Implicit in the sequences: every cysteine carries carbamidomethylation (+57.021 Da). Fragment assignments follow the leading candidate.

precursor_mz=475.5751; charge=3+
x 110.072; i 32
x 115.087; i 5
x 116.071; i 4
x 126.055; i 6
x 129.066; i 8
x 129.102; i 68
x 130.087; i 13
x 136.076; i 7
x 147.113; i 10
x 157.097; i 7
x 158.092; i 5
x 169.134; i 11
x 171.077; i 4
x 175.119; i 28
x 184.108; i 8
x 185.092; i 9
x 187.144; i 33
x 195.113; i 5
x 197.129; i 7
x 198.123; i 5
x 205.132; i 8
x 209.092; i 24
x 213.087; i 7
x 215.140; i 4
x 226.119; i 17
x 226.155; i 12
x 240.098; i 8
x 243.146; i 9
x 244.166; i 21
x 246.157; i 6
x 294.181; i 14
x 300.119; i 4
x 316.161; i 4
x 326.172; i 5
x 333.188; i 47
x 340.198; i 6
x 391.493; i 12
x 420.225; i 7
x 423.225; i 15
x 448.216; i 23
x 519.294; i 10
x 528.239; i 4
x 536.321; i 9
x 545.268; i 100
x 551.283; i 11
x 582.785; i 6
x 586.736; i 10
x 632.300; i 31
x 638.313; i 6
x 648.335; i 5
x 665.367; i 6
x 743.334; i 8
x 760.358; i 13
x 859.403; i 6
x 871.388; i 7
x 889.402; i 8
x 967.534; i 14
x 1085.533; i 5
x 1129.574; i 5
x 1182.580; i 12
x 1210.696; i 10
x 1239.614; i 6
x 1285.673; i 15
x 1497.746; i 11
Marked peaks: y1 175.119 | y2 246.157 | y3 333.188 | y4 448.216 | y5 545.268 | y6 632.300 | y7 760.358 | y8 889.402 | y10 1085.533 | y11 1182.580 | b2 243.146 | b3 340.198 | b5 536.321 | b6 665.367 | y1-NH3 158.092 | y3-NH3 316.161 | y5-NH3 528.239 | y7-NH3 743.334 | y8-H2O 871.388 | y11-H2O++ 582.785 | b2-NH3 226.119 | b4-NH3 420.225 | b5-NH3 519.294 | b6-NH3 648.335 | int(SP-CO) 157.097 | int(PV-CO) 169.134 | int(SP) 185.092 | int(PP) 195.113 | int(PV) 197.129 | int(PD) 213.087 | int(KP) 226.155 | int(PPV) 294.181 | int(SPD) 300.119 | int(PVE) 326.172 | int(PPVE) 423.225 | int(PPVEQ) 551.283 | int(PPVEQS) 638.313
Assignment: NKPPVEQSPDSAR (confident)
Modifications: none; Chemical formula: C59H97N19O22; Calculated mass: 1423.7056 Da; Observed mass: 1423.703 Da

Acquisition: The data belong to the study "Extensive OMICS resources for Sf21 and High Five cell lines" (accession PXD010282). Organisms in this study: Spodoptera frugiperda and Trichoplusia ni. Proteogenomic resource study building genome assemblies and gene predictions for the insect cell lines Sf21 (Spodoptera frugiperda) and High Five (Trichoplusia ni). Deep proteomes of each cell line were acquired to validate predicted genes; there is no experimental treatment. Protease used: trypsin. Note that fragments of known charge are reported as if singly charged.